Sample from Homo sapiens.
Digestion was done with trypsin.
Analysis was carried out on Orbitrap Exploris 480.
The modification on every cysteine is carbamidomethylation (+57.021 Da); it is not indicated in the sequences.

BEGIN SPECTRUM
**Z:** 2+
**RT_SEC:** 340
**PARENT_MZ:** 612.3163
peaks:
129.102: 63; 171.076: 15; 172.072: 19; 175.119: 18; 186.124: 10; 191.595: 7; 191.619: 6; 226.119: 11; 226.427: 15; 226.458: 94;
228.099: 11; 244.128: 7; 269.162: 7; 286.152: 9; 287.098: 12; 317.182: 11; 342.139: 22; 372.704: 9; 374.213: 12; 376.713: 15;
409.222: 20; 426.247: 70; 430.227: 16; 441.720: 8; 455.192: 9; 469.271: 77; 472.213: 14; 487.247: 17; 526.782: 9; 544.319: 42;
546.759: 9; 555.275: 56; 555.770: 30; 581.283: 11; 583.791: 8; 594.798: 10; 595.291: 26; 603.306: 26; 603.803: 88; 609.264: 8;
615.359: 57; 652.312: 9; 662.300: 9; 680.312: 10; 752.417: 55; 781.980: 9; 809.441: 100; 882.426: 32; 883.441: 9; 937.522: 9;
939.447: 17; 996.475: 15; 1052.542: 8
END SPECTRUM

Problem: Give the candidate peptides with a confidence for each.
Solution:
- NGDKGHAGLAGAR (99%)

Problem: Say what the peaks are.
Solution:
b2 172.072
y1 175.119
internal KG 186.124
internal DK 244.128
y3-NH3 286.152
b3 287.098
y4 374.213
y8++ 376.713
b5-NH3 455.192
y10++ 469.271
b5 472.213
y11++ 526.782
y6 544.319
a6 581.283
prec-H2O++ 603.306
prec-NH3++ 603.803
b6 609.264
y7 615.359
a7 652.312
b7-H2O 662.300
b7 680.312
y8 752.417
y9 809.441
y10 937.522
y11 1052.542

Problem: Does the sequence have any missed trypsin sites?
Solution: 1: after K4.

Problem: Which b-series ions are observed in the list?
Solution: b2, b3, b5, b6 and b7.